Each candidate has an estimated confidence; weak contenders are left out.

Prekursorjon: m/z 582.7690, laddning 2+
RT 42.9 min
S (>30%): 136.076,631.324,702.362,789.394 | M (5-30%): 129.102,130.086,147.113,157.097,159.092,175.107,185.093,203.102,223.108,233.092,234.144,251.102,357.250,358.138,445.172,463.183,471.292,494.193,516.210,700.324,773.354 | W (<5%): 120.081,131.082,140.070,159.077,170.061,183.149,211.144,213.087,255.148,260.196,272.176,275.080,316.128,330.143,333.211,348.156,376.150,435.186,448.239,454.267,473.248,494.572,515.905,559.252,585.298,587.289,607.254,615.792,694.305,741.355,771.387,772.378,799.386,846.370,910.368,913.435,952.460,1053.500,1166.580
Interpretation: no reliable match

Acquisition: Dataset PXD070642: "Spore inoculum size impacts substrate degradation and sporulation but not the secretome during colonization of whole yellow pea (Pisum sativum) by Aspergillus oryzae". Species listed for the study: Lathyrus oleraceus and Aspergillus oryzae RIB40. Enzymatic digestion was performed using trypsin. The mass spectrometer used for acquisition was Orbitrap Exploris 480.